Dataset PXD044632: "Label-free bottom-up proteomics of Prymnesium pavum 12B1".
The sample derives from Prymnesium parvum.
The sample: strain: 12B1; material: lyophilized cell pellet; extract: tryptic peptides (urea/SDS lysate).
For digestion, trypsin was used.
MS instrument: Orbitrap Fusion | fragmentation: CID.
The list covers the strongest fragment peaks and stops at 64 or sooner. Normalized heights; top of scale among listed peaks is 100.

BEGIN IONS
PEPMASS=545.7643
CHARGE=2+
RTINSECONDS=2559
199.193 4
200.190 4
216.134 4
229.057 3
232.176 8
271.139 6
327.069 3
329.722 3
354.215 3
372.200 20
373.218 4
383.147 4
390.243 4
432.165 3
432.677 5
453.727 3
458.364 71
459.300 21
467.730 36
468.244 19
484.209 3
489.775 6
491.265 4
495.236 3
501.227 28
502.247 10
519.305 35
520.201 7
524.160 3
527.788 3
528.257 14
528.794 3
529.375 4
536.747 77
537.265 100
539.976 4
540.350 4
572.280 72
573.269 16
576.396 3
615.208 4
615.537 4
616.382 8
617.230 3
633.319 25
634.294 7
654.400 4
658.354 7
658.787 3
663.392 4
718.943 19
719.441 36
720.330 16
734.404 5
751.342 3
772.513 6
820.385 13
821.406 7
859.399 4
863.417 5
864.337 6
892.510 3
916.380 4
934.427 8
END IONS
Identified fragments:
mz,ion
271.139,b3
372.200,b4
467.730,y8++
501.227,b5-H2O
502.247,b5-NH3
536.747,p-H2O++
537.265,p-NH3++
572.280,y5
633.319,b6
820.385,y7
859.399,b8
916.380,b9
934.427,y8
Candidate: GVNTFNPEGR
Chance of being right: 0.99
PTMs: none | Molecular formula: C46H71N15O16 | Monoisotopic mass: 1089.5203 Da | Error: -5.7 ppm | Share of listed intensity explained: 48% | Order taken from the database: G1-V2, P7-E8